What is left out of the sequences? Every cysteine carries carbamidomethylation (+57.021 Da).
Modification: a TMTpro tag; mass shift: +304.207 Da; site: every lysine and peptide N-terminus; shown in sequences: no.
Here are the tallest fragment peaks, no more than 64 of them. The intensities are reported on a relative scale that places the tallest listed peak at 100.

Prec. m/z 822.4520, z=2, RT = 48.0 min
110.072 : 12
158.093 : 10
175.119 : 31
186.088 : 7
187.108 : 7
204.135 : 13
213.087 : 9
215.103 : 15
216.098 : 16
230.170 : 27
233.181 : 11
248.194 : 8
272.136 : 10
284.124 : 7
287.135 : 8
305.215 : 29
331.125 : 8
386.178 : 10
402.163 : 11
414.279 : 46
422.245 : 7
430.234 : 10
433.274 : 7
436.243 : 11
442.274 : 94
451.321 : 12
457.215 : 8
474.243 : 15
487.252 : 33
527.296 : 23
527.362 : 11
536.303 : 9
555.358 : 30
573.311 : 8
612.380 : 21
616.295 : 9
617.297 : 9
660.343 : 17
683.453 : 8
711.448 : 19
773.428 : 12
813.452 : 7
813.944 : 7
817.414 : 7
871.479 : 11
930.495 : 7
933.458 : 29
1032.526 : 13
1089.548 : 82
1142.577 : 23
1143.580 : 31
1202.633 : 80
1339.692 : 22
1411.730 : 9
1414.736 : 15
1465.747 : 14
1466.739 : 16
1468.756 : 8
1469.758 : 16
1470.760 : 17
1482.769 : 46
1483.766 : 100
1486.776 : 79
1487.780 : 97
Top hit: HLGVCISVANNR
Confidence: 50%
Also possible: HIGVCISVANNR, 45%
Observed mass: 1642.889 Da
Fragment ions (first sequence): imm H 110.072, y1-NH3 158.093, y1 175.119, internal-AN 186.088, internal-SV 187.108, y2-NH3 272.136, intact tag 305.215, y3-NH3 386.178, a1 414.279, b1 442.274, y4-NH3 457.215, y4 474.243, b7-H2O(2+) 527.296, a2 527.362, b7(2+) 536.303, b2 555.358, y5 573.311, b3 612.380, y6 660.343, a4 683.453, b4 711.448, y7 773.428, p-H2O(2+) 813.452, p-NH3(2+) 813.944, b5 871.479, y8 933.458, y9 1032.526, y10 1089.548, y11 1202.633

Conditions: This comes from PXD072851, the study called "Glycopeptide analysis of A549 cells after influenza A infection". Sample details: organism: Homo sapiens; influenza A virus; strain: A549; material: cells; fraction: F13. The digesting enzyme was trypsin. The peptide ions were fragmented by HCD.